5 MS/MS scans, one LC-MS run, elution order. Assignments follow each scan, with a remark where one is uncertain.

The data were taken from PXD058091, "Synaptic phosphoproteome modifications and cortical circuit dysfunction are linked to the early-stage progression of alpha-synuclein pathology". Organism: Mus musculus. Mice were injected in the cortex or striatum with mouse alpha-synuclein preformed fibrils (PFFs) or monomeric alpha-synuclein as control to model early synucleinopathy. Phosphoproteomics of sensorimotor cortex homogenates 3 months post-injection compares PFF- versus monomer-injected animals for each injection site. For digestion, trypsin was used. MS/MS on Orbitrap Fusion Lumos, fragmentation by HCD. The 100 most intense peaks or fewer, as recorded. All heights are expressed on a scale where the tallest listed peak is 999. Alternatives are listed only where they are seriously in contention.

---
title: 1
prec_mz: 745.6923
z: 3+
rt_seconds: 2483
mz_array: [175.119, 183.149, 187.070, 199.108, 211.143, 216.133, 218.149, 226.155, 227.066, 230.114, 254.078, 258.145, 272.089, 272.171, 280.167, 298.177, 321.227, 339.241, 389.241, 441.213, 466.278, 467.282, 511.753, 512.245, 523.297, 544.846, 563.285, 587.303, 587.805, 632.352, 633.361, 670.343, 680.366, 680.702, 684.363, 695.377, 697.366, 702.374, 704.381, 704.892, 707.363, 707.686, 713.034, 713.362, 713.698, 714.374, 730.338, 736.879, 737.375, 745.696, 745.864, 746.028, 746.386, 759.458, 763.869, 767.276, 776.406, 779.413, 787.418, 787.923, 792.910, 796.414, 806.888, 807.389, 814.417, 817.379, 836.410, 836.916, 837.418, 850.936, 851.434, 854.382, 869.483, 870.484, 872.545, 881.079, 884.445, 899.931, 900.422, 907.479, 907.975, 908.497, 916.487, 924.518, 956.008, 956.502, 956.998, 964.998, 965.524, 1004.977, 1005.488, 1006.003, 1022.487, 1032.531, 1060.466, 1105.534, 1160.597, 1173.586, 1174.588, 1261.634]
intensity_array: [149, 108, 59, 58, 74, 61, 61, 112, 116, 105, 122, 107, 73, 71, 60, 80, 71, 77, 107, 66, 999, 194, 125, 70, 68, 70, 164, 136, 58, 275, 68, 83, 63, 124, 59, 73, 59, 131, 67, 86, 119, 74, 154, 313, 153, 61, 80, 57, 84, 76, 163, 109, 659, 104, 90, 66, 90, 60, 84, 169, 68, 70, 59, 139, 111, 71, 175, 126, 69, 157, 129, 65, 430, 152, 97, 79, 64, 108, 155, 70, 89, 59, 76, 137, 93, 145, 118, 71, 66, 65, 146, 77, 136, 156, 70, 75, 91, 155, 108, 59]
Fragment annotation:
- y1 +R, 175.119
- y2 +P, 272.171
- y4 +PP, 466.278
- y6 +PS(ph), 730.338
- b2 +KP, 226.155
- b3 +L, 339.241
- y6-H3PO4, 632.352
- y10-H3PO4 2+, 563.285
- y15-H3PO4 2+, 806.888
- y17-H3PO4 2+, 899.931
- y19-H3PO4 2+, 1004.977
- b3-H2O, 321.227
- b6-NH3 2+, 298.177
- b14-H3PO4 2+, 704.381
- b15-H2O 2+, 792.910
- b16-H3PO4 2+, 836.410
- parent-H3PO4 3+, 713.034
- parent 3+, 745.696
- y4 isotope, 467.282
- y6-H3PO4 isotope, 633.361
- parent-H3PO4 3+ isotope, 713.362
- parent-H3PO4 3+ 2nd isotope, 713.698
- parent 3+ isotope, 746.028
- b16-H3PO4 2+ isotope, 836.916
- b16-H3PO4 2+ 2nd isotope, 837.418
Rank 1: KPLSVSPSTDGLRS(ph)PS(ph)PPPR
Estimated confidence: likely, 80%
Other contenders: KPLSVS(ph)PSTDGLRSPS(ph)PPPR - long shot, 10%
Positional isomers that this scan does not fully resolve.

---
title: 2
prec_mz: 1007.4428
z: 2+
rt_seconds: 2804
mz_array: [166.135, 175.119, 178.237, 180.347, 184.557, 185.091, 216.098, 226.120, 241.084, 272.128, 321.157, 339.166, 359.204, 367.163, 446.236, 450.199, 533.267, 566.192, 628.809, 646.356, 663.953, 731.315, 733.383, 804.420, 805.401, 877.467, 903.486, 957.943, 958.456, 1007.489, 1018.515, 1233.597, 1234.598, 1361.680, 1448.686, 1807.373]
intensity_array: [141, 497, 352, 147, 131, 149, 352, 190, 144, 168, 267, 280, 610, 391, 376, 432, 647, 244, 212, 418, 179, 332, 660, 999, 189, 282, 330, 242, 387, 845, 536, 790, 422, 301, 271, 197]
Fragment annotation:
- y1 +R, 175.119
- y3 +PS, 359.204
- y4 +S, 446.236
- y5 +S, 533.267
- y6 +L, 646.356
- y7 +S, 733.383
- y8 +A, 804.420
- y9 +V, 903.486
- y10 +D, 1018.515
- y12 +SQ, 1233.597
- y14 +SQ, 1448.686
- b4-H3PO4, 367.163
- parent-H3PO4 2+, 958.456
- internal SP, 185.091
- internal SQ, 216.098
- y12 isotope, 1234.598
Rank 1: (pyro)-QSS(ph)VTSQSQDVASLSSPSR
Estimated confidence: toss-up, 60%
Other contenders: (pyro)-QS(ph)SVTSQSQDVASLSSPSR - long shot, 20%; (pyro)-QSSVT(ph)SQSQDVASLSSPSR - long shot, 15%
Positional isomers that this scan does not fully resolve.

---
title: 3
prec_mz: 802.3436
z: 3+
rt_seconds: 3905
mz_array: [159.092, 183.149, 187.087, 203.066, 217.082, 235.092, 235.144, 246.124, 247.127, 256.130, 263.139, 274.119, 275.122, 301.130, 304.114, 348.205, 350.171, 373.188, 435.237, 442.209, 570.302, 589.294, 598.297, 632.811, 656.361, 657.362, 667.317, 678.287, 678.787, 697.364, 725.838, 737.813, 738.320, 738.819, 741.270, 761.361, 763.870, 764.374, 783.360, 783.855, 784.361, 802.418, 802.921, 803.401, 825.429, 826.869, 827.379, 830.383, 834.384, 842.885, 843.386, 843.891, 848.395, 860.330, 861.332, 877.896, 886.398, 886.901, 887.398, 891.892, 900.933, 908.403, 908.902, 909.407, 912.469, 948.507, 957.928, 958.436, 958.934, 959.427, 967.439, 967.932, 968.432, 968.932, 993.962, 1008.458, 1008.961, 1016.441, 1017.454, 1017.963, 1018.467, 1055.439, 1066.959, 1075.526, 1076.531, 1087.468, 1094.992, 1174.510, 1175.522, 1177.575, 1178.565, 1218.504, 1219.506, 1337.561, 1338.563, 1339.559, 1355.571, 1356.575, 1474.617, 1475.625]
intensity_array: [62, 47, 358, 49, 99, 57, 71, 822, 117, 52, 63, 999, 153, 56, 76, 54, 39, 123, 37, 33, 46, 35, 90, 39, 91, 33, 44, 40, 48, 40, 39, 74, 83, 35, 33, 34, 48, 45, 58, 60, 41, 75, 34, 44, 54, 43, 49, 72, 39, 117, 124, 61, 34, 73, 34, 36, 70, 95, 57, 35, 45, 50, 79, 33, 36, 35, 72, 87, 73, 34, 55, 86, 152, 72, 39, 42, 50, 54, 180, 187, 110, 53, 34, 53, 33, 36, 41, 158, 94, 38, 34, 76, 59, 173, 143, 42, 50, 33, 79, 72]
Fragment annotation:
- y2 +DT, 235.092
- y18 3+, 678.287
- b2 +SW, 274.119
- b3 +V, 373.188
- y2-H2O, 217.082
- y3-H2O, 304.114
- y9-H3PO4, 860.330
- y11-H3PO4, 1087.468
- y12-H3PO4, 1174.510
- y13-H3PO4, 1337.561
- y14-H3PO4, 1474.617
- y14-H3PO4 2+, 737.813
- y16-H3PO4 2+, 842.885
- y17-H3PO4 2+, 886.398
- y18-H3PO4 2+, 967.932
- a2, 246.124
- internal SD, 203.066
- internal VY-CO, 235.144
- internal VY, 263.139
- internal HY, 301.130
- internal PLH, 348.205
- internal VYS, 350.171
- internal SPLH, 435.237
- internal PLHYS, 598.297
- W immonium, 159.092
- a2 isotope, 247.127
- b2 isotope, 275.122
- y14-H3PO4 2+ isotope, 738.320
- y14-H3PO4 2+ 2nd isotope, 738.819
- y16-H3PO4 2+ isotope, 843.386
- y16-H3PO4 2+ 2nd isotope, 843.891
- y9-H3PO4 isotope, 861.332
- y17-H3PO4 2+ isotope, 886.901
- y17-H3PO4 2+ 2nd isotope, 887.398
- y18-H3PO4 2+ isotope, 968.432
- y18-H3PO4 2+ 2nd isotope, 968.932
- y12-H3PO4 isotope, 1175.522
- y13-H3PO4 isotope, 1338.563
- y13-H3PO4 2nd isotope, 1339.559
- y14-H3PO4 isotope, 1475.625
Rank 1: SWVYSPLHYSARPAS(ph)DGESDT
Estimated confidence: likely, 70%
Other contenders: SWVYSPLHYS(ph)ARPASDGESDT - long shot, 25%
Positional isomers that this scan does not fully resolve.

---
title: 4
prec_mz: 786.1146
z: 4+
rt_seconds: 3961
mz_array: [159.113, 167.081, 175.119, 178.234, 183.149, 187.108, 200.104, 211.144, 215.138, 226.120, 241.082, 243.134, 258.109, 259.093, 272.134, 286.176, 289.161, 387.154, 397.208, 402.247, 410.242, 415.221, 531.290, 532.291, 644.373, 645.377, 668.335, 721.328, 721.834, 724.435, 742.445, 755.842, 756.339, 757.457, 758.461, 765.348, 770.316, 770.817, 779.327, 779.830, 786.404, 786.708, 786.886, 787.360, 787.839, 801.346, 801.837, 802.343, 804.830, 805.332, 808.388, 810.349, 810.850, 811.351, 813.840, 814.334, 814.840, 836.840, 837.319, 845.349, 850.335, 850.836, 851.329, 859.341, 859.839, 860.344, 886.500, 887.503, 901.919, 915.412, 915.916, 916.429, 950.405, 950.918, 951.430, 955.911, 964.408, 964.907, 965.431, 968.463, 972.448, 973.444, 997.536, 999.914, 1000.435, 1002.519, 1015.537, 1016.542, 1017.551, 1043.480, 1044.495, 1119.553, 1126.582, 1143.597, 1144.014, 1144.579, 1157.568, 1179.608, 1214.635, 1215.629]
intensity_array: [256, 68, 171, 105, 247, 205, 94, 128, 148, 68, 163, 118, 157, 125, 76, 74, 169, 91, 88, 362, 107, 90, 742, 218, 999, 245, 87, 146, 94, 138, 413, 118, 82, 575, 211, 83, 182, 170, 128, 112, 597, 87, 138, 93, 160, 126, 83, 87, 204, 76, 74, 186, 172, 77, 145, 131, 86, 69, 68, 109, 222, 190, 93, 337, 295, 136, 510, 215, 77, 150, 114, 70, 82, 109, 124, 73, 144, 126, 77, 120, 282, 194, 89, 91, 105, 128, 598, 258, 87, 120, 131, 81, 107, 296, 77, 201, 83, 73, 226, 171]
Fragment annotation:
- y1 +R, 175.119
- y2 +N, 289.161
- y3 +I, 402.247
- y4 +E, 531.290
- y5 +L, 644.373
- y6 +I, 757.457
- y7 +E, 886.500
- y8 +E, 1015.537
- y9 +Q, 1143.597
- y10 +A, 1214.635
- b2 +SV, 187.108
- b3 +V, 286.176
- b14 2+, 779.327
- b15 2+ +C(cam), 859.341
- b17 2+ +PL, 964.408
- b18 2+ +A, 999.914
- y2-NH3, 272.134
- y8-H2O, 997.536
- y9-NH3, 1126.582
- b14-H2O 2+, 770.316
- b15-H3PO4 2+, 810.349
- b15-H2O 2+, 850.335
- b17-H3PO4 2+, 915.412
- b21-H3PO4 2+, 1144.014
- a2, 159.113
- internal PL-CO, 183.149
- internal AQ, 200.104
- internal PL, 211.144
- internal EI-CO, 215.138
- internal EE-H2O, 241.082
- internal EI, 243.134
- internal QE, 258.109
- internal EE, 259.093
- internal QEE, 387.154
- internal PLAQ, 410.242
- y4 isotope, 532.291
- y5 isotope, 645.377
- y6 isotope, 758.461
- b14-H2O 2+ isotope, 770.817
- b14 2+ isotope, 779.830
- b15-H3PO4 2+ isotope, 810.850
- b15-H3PO4 2+ 2nd isotope, 811.351
- b15-H2O 2+ isotope, 850.836
- b15 2+ isotope, 859.839
- b15 2+ 2nd isotope, 860.344
- y7 isotope, 887.503
- b17-H3PO4 2+ isotope, 915.916
- b17 2+ isotope, 964.907
- y8 isotope, 1016.542
- y8 2nd isotope, 1017.551
- y10 isotope, 1215.629
Rank 1: SVVNSPHHSTQS(ph)DTC(cam)PLAQEEILEINR
Estimated confidence: toss-up, 40%
Other contenders: SVVNSPHHST(ph)QSDTC(cam)PLAQEEILEINR - long shot, 25%; SVVNS(ph)PHHSTQSDTC(cam)PLAQEEILEINR - long shot, 20%; SVVNSPHHSTQSDT(ph)C(cam)PLAQEEILEINR - long shot, 5%
Positional isomers that this scan does not fully resolve.

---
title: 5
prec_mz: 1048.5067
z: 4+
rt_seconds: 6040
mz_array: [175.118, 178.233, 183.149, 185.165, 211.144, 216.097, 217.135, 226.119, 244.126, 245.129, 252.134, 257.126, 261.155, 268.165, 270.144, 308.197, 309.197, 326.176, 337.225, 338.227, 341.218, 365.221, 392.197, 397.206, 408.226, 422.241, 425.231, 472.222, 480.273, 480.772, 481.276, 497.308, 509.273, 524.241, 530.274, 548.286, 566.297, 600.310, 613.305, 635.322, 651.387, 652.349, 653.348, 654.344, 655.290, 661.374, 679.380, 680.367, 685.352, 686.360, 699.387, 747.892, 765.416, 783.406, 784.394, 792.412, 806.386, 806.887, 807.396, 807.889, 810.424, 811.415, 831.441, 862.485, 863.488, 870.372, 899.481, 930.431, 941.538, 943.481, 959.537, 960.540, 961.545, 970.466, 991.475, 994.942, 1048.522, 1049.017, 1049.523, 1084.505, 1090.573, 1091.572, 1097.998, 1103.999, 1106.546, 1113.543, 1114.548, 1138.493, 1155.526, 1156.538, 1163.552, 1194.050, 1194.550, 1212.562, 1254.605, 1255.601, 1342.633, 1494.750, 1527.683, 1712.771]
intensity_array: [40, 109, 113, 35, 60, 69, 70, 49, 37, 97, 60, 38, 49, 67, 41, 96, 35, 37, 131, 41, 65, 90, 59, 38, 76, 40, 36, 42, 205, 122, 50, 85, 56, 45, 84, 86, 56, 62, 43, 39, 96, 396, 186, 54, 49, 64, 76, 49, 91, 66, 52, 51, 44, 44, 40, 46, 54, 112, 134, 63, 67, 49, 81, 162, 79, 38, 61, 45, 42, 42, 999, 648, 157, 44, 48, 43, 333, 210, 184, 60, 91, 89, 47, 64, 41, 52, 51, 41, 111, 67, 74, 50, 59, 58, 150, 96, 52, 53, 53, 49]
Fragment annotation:
- y2 +NK, 261.155
- y3 +F, 408.226
- y5 +PF, 652.349
- y6 +L, 765.416
- y7 +P, 862.485
- y8 +P, 959.537
- y8 2+, 480.273
- y9 +M, 1090.573
- y18 2+, 941.538
- b2 +SQ, 216.097
- b4 +QQ, 472.222
- b5 +K, 600.310
- b9, 1084.505
- b10 +A, 1155.526
- b11 +V, 1254.605
- y2-NH3, 244.126
- y5-NH3, 635.322
- b10-NH3, 1138.493
- b16-H3PO4, 1712.771
- b19-H3PO4 2+, 991.475
- internal PGP, 252.134
- internal IPG, 268.165
- internal PTA, 270.144
- internal PPL, 308.197
- internal IPGP, 365.221
- internal PFF, 392.197
- internal EIPG, 397.206
- internal PGPLG, 422.241
- internal PGPLGS, 509.273
- internal PPLPFF, 699.387
- internal PPL isotope, 309.197
- y8 2+ isotope, 480.772
- y8 2+ 2nd isotope, 481.276
- y5 isotope, 653.348
- y7 isotope, 863.488
- y8 isotope, 960.540
- y8 2nd isotope, 961.545
- y9 isotope, 1091.572
- b10 isotope, 1156.538
- b11 isotope, 1255.601
Rank 1: SQQQKPEEEAVSSSQS(ph)PTATEIPGPLGSGLMPPLPFFNK
Estimated confidence: toss-up, 45%
Other contenders: SQQQKPEEEAVSS(ph)SQSPTATEIPGPLGSGLMPPLPFFNK - long shot, 15%; SQQQKPEEEAVSSS(ph)QSPTATEIPGPLGSGLMPPLPFFNK - long shot, 15%; SQQQKPEEEAVS(ph)SSQSPTATEIPGPLGSGLMPPLPFFNK - long shot, 10%
Positional isomers that this scan does not fully resolve.